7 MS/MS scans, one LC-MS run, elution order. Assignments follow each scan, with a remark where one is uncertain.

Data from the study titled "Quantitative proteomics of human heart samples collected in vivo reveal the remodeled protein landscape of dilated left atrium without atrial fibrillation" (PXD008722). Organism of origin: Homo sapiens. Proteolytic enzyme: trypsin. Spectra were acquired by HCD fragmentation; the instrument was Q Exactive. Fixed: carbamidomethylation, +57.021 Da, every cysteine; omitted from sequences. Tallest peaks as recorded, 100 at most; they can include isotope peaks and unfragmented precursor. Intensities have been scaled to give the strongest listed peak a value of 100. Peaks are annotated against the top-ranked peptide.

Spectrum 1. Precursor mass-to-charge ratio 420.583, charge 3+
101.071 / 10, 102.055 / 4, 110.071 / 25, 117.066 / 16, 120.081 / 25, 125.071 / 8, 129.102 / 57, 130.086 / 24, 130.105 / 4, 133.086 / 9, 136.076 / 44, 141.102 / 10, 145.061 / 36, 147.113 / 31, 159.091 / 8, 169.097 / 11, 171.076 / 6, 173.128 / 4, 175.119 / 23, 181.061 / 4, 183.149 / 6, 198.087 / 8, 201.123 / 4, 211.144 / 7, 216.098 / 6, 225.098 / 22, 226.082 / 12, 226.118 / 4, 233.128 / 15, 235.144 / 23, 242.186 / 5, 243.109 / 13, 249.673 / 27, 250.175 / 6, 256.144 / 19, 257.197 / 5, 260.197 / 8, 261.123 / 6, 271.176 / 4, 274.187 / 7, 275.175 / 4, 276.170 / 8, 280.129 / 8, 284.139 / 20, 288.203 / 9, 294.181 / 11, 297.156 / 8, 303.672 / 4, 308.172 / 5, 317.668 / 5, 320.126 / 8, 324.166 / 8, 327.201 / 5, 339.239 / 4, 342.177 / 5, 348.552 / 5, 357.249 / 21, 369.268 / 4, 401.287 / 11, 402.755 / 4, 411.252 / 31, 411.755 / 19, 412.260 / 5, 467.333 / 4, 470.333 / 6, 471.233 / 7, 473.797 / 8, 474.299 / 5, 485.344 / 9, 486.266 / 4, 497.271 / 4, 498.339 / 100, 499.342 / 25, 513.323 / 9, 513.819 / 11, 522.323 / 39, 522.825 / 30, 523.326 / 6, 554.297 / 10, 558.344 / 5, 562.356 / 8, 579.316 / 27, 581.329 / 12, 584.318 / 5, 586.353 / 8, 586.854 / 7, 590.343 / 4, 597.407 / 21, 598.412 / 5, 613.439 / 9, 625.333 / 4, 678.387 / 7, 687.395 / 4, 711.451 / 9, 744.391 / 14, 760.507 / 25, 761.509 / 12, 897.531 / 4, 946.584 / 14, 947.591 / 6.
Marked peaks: y1 +K 147.11, y2 +L 260.20, y3 +P 357.25, y4 +K 485.34, y5 +K 613.44, y6 +F 760.51, y7 +W 946.58, y7(2+) 473.80, y8(2+) +P 522.32, y8(3+) 348.55, y10(2+) +GA 586.35, b2 +SG 145.06, b3 +A 216.10, y1-H2O 129.10, y1-NH3 130.09, y2-H2O 242.19, y3-H2O 339.24, y4-H2O 467.33, b3-H2O 198.09, a2 117.07, internal GAP 226.12, internal WFKK 590.34, internal PWFKK 687.40, immonium F 120.08, immonium W 159.09, y1-H2O+i 130.11, y7(2+)+i 474.30, y8(2+)+i 522.83, y8(2+)+2i 523.33, y10(2+)+i 586.85, y6+i 761.51, y7+i 947.59
Top candidate: SGAPWFKKPLK with an M+1 precursor
Confidence: confident
Lower-ranked matches: none close
Share of listed intensity explained: 36%

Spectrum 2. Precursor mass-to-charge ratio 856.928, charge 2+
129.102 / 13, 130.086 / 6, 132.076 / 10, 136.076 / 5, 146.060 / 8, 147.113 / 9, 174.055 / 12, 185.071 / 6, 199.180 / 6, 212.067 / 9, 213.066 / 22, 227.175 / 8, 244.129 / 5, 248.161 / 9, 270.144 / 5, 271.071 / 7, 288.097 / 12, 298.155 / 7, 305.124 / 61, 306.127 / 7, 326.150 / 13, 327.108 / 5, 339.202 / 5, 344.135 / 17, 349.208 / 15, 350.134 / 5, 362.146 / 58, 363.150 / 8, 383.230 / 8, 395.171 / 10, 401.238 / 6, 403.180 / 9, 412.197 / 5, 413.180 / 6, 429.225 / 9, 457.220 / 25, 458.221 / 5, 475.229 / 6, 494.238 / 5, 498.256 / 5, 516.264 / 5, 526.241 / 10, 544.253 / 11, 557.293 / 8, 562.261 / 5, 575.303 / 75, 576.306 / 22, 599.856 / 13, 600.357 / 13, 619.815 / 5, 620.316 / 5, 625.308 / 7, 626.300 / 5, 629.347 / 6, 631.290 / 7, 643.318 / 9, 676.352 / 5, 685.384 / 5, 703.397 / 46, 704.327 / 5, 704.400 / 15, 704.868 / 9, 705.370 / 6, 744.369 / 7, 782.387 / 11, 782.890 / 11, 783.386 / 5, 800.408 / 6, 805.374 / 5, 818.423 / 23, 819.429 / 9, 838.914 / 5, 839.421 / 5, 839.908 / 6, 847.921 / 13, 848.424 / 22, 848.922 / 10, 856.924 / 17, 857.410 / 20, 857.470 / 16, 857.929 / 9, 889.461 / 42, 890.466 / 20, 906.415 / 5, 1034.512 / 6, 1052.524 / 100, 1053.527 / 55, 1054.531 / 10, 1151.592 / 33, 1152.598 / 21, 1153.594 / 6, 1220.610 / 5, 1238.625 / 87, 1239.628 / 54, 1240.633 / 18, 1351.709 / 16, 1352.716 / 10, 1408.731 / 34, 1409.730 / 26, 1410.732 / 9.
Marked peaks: y1 +K 147.11, y2 +T 248.16, y3 +T 349.21, y5 +PE 575.30, y6 +K 703.40, y7 +D 818.42, y8 +A 889.46, y9 +Y 1052.52, y10 +V 1151.59, y11 +S 1238.63, y11(2+) 619.82, y12 +L 1351.71, y12(2+) 676.35, y13 +G 1408.73, y13(2+) 704.87, b2 +NW(+3.99) 305.12, b3 +G 362.15, b4 +L 475.23, b5 +S 562.26, y1-H2O 129.10, y1-NH3 130.09, y5-H2O 557.29, y6-H2O 685.38, y7-H2O 800.41, y9-H2O 1034.51, y11-H2O 1220.61, b2-NH3 288.10, b3-H2O 344.14, b4-H2O 457.22, b5-H2O 544.25, b6-H2O 643.32, p-H2O(2+) 847.92, p(2+) 856.92, internal DK 244.13, internal YAD 350.13, immonium Y 136.08, b2+i 306.13, b3+i 363.15, b4-H2O+i 458.22, y5+i 576.31, y11(2+)+i 620.32, y6+i 704.40, y13(2+)+i 705.37, y7+i 819.43, p-H2O(2+)+i 848.42, p-H2O(2+)+2i 848.92, y8+i 890.47, y9+i 1053.53, y9+2i 1054.53, y10+i 1152.60, y10+2i 1153.59, y11+i 1239.63, y11+2i 1240.63, y12+i 1352.72, y13+i 1409.73, y13+2i 1410.73
Top candidate: NW(+3.99)GLSVYADKPETTK
Confidence: fairly confident
Lower-ranked matches: none close
Share of listed intensity explained: 76%

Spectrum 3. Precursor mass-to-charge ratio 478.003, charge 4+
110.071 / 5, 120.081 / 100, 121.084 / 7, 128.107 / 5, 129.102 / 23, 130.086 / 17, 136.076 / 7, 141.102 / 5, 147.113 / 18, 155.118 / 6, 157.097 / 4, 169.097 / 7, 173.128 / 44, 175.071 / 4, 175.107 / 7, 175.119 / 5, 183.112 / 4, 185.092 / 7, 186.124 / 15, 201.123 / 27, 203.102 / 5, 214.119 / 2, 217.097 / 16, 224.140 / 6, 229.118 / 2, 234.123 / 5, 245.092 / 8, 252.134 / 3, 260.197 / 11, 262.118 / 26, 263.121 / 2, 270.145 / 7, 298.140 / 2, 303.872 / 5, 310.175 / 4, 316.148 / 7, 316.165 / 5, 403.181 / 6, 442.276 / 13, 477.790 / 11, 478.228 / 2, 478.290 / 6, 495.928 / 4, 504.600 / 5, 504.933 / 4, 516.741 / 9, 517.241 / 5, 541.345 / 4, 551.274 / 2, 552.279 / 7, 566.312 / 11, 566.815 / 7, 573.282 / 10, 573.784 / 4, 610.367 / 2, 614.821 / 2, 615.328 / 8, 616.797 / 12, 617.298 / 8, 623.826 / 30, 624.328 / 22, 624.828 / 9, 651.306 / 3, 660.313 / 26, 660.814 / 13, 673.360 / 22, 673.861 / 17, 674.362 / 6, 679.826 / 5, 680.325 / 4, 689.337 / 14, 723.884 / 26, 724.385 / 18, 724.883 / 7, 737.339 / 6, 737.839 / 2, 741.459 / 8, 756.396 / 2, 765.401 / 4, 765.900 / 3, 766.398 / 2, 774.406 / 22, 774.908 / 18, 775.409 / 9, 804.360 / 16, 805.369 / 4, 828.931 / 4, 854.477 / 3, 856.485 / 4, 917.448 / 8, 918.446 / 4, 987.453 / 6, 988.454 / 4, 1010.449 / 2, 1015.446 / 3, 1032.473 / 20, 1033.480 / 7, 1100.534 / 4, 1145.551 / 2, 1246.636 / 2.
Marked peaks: y1 +K 147.11, y2 +L 260.20, y5 +PEE 615.33, y9(2+) 566.31, y10 +D 1246.64, y10(2+) 623.83, y11(2+) +V 673.36, y12(2+) +T 723.88, y13(2+) +T 774.41, b2 +FN 262.12, y1-H2O 129.10, y1-NH3 130.09, y10-H2O(2+) 614.82, y13-H2O(2+) 765.40, b2-NH3 245.09, a2 234.12, internal TVD-H2O 298.14, internal TVD 316.15, immonium F 120.08, immonium F+i 121.08, b2+i 263.12, y9(2+)+i 566.82, y10(2+)+i 624.33, y10(2+)+2i 624.83, y11(2+)+i 673.86, y11(2+)+2i 674.36, y12(2+)+i 724.39, y12(2+)+2i 724.88, y13-H2O(2+)+i 765.90, y13-H2O(2+)+2i 766.40, y13(2+)+i 774.91, y13(2+)+2i 775.41
Top candidate: FNVTTVDMTRKPEELK with an M+1 precursor
Confidence: confident
Lower-ranked matches: none close
Share of listed intensity explained: 49%

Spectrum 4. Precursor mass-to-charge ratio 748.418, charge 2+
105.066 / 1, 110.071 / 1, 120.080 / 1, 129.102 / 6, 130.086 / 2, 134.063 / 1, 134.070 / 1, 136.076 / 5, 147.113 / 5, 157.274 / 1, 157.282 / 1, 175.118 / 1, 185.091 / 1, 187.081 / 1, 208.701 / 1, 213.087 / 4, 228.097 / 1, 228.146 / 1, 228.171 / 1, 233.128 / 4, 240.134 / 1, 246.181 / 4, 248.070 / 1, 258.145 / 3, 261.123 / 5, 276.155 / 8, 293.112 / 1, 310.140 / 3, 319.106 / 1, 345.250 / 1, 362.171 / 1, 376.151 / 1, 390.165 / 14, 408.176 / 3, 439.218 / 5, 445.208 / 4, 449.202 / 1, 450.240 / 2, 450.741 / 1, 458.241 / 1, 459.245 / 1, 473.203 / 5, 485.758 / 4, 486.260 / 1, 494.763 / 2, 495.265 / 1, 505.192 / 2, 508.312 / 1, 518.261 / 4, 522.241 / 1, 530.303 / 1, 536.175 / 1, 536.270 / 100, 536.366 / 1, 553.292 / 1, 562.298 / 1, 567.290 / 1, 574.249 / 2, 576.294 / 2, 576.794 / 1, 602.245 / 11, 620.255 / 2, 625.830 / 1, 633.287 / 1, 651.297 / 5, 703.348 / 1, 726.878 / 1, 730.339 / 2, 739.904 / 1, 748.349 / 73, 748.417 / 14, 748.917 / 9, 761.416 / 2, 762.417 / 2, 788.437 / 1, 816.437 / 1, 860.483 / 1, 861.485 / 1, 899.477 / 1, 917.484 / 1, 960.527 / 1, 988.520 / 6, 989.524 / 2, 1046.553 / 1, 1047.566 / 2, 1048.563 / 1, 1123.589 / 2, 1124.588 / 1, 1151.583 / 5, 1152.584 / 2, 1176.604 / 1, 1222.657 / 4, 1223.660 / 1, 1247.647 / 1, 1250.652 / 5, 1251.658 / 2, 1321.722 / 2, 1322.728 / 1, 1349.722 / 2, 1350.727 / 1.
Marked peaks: y1 +K 147.11, y2 +V 246.18, y3 +V 345.25, y4 +Y 508.31, b2 +RA 228.15, b6 703.35, b7 +L 816.44, b8 +T 917.48, b8(2+) 459.25, b9 +A 988.52, b9(2+) 494.76, b10 +Y 1151.58, b10(2+) 576.29, b11 +V 1250.65, b11(2+) 625.83, b12 +V 1349.72, y1-H2O 129.10, y1-NH3 130.09, y2-H2O 228.17, y12-H2O 1321.72, b8-H2O 899.48, b8-H2O(2+) 450.24, b9-H2O(2+) 485.76, b10-H2O(2+) 567.29, a7 788.44, a9 960.53, a10 1123.59, a11 1222.66, p-NH3(2+) 739.90, p(2+) 748.42, immonium Y 136.08, b8-H2O(2+)+i 450.74, b9-H2O(2+)+i 486.26, b9(2+)+i 495.27, b10(2+)+i 576.79, p(2+)+i 748.92, b9+i 989.52, a10+i 1124.59, b10+i 1152.58, a11+i 1223.66, b11+i 1251.66, y12-H2O+i 1322.73, b12+i 1350.73
Top candidate: RAPSTW(+3.99)LTAYVVK
Confidence: leaning
Lower-ranked matches: none close

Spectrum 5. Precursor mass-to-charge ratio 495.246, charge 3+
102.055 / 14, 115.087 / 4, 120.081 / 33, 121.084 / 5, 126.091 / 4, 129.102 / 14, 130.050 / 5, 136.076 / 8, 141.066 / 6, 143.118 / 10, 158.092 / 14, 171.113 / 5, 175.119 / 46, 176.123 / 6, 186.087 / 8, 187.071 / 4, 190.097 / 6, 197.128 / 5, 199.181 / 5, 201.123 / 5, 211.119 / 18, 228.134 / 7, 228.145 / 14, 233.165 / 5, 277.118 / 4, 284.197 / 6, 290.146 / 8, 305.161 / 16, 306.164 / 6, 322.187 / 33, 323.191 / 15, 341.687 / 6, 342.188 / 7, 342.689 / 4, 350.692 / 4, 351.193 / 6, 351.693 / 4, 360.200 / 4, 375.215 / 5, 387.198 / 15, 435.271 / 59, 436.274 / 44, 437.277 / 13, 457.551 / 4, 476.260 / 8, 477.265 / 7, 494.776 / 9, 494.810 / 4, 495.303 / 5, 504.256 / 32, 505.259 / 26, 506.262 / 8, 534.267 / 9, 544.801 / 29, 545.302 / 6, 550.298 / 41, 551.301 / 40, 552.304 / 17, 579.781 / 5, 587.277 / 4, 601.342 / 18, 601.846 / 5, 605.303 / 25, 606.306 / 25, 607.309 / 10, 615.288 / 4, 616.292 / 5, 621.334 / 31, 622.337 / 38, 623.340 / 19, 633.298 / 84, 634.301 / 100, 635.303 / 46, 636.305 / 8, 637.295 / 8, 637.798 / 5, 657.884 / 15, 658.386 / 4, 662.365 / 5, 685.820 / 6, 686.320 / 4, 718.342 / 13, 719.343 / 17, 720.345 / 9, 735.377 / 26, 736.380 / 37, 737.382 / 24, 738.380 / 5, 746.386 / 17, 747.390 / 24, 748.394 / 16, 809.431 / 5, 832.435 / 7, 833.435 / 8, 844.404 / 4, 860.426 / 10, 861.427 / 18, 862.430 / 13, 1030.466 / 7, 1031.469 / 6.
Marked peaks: y1 +R 175.12, y2 +N(+0.98) 290.15, y3 +P 387.20, y4 +F 534.27, y5 +K 662.37, y6 +F 809.43, y9(2+) +GYE 579.78, y10(2+) +D 637.30, y11(2+) +P 685.82, y11(3+) 457.55, y1-NH3 158.09, immonium E 102.06, immonium F 120.08, immonium Y 136.08, immonium F+i 121.08, y1+i 176.12, y10(2+)+i 637.80, y11(2+)+i 686.32
Top candidate: LPDGYEFKFPN(+0.98)R
Confidence: fairly confident
Lower-ranked matches: none close
Share of listed intensity explained: 13%

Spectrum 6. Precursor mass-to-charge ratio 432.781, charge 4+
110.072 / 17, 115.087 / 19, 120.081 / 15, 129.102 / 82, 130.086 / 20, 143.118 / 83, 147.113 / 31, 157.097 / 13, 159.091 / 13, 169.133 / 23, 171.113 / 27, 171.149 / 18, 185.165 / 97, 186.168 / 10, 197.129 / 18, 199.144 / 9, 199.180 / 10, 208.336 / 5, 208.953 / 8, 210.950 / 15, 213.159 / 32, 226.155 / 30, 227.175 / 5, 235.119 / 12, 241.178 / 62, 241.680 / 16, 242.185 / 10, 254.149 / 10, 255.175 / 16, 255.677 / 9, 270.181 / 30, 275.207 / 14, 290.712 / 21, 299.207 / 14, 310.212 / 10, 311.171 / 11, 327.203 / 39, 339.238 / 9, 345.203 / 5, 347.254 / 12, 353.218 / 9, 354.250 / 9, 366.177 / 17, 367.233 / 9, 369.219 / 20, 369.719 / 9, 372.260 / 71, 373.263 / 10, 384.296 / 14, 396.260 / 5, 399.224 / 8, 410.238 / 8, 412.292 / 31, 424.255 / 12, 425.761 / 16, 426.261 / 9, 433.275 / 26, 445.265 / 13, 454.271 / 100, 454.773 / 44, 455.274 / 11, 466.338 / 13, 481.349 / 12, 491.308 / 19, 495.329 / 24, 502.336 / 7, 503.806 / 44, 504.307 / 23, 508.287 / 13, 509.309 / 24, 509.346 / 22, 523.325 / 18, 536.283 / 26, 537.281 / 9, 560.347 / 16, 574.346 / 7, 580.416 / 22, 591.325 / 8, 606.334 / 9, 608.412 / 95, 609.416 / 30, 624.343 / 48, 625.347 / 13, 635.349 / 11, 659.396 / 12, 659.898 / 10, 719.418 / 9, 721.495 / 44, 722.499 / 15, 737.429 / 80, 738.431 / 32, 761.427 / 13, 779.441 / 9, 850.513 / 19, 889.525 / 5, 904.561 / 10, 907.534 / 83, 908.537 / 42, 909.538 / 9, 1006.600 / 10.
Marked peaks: y1 +K 147.11, y2 +K 275.21, y3 +P 372.26, y5 +DH 624.34, y6 +L 737.43, y6(2+) 369.22, y7 +L 850.51, y7(2+) 425.76, y8 +G 907.53, y8(2+) 454.27, y9 +V 1006.60, y9(2+) 503.81, y10(2+) +L 560.35, b2 +LK 242.19, b3 +G 299.21, b4 +I 412.29, b5 +P 509.35, b5(2+) 255.18, b6 +V 608.41, b7 +L 721.50, y1-H2O 129.10, y1-NH3 130.09, y3-H2O 354.25, y4-H2O 491.31, y5-H2O 606.33, y6-H2O 719.42, y8-H2O 889.53, y8-H2O(2+) 445.27, a4 384.30, a5 481.35, a6 580.42, internal GI-CO 143.12, internal VG 157.10, internal PV-CO 169.13, internal GI 171.11, internal VL-CO 185.17, internal PV 197.13, internal LL-CO 199.18, internal VL 213.16, internal PK 226.16, internal LL 227.18, internal HP 235.12, internal LVG 270.18, internal IPV 310.21, internal LDH 366.18, internal GIPV 367.23, internal KGIP 396.26, internal GLLD 399.22, immonium H 110.07, internal VL-CO+i 186.17, b5(2+)+i 255.68, y6(2+)+i 369.72, y3+i 373.26, y7(2+)+i 426.26, y8(2+)+i 454.77, y8(2+)+2i 455.27, y9(2+)+i 504.31, b6+i 609.42, y5+i 625.35, b7+i 722.50, y6+i 738.43, y8+i 908.54, y8+2i 909.54
Top candidate: LKGIPVLVGLLDHPKK with an M+1 precursor
Confidence: confident
Lower-ranked matches: none close
Share of listed intensity explained: 75%

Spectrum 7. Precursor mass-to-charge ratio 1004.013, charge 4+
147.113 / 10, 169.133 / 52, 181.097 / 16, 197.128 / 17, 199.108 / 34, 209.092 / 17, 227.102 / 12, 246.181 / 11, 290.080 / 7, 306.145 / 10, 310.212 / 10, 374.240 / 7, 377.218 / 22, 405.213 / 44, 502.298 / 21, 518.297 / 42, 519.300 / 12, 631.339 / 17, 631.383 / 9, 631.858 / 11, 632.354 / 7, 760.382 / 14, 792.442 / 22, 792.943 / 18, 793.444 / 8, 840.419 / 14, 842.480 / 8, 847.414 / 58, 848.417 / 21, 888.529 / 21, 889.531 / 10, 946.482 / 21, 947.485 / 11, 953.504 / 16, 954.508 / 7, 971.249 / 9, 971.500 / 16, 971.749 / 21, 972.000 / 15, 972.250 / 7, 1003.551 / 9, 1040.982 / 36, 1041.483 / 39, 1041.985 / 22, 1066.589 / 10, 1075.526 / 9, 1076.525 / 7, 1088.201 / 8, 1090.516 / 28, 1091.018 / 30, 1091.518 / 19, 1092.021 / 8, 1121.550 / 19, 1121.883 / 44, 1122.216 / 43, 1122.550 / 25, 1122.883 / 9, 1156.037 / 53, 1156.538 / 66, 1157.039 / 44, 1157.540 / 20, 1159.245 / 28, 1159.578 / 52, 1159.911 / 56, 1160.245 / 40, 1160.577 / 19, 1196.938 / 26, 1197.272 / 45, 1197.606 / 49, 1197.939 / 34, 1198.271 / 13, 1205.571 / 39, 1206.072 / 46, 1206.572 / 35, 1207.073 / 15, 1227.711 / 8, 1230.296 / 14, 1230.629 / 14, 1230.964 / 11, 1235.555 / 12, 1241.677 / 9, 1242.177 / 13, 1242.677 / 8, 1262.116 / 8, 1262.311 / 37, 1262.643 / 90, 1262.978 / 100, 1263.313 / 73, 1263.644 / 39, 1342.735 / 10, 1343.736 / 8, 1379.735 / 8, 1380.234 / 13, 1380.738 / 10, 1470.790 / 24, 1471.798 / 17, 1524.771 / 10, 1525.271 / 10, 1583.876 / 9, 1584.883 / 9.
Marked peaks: y1 +K 147.11, y2 +V 246.18, y3 +Q 374.24, y5 +GA 502.30, y6 +E 631.34, y7 +E 760.38, y8 +S 847.41, y9 +V 946.48, y10 +E 1075.53, y11 +C 1235.56, y18(2+) 1040.98, y19(2+) +V 1090.52, y20(2+) +M 1156.04, y21(2+) +V 1205.57, y22(2+) +L 1262.12, y29(3+) 1121.55, y30(3+) +I 1159.25, y31(3+) +L 1196.94, y33(3+) +PV 1262.31, y34(4+) +P 971.25, b2 +EP 227.10, b2-H2O 209.09, b3-H2O 306.15, b4-H2O 405.21, b5-H2O 518.30, b6-H2O 631.38, b8-H2O 888.53, b11-H2O 1227.71, b12-H2O 1342.74, b13-H2O 1470.79, b14-H2O 1583.88, b14-H2O(2+) 792.44, b22-H2O(2+) 1241.68, b24-H2O(2+) 1379.74, a2 199.11, internal PV-CO 169.13, internal PV 197.13, internal EC 290.08, internal PVL 310.21, b5-H2O+i 519.30, b14-H2O(2+)+i 792.94, b14-H2O(2+)+2i 793.44, y8+i 848.42, b8-H2O+i 889.53, y9+i 947.49, y34(4+)+i 971.50, y34(4+)+2i 971.75, y34(4+)+3i 972.00, y18(2+)+i 1041.48, y18(2+)+2i 1041.99, y10+i 1076.53, y19(2+)+i 1091.02, y19(2+)+2i 1091.52, y19(2+)+3i 1092.02, y29(3+)+i 1121.88, y29(3+)+2i 1122.22, y29(3+)+3i 1122.55, y20(2+)+i 1156.54, y20(2+)+2i 1157.04, y20(2+)+3i 1157.54, y30(3+)+i 1159.58, y30(3+)+2i 1159.91, y30(3+)+3i 1160.25, y31(3+)+i 1197.27, y31(3+)+2i 1197.61, y31(3+)+3i 1197.94, y21(2+)+i 1206.07, y21(2+)+2i 1206.57, y21(2+)+3i 1207.07, b22-H2O(2+)+i 1242.18, b22-H2O(2+)+2i 1242.68, y33(3+)+i 1262.64, y33(3+)+2i 1262.98, y33(3+)+3i 1263.31, b12-H2O+i 1343.74, b24-H2O(2+)+i 1380.23, b24-H2O(2+)+2i 1380.74, b13-H2O+i 1471.80, b14-H2O+i 1584.88
Top candidate: EPPVLITRPLEDQLVMVGQRVEFECEVSEEGAQVK with an M+2 precursor
Confidence: confident
Lower-ranked matches: none close
Share of listed intensity explained: 88%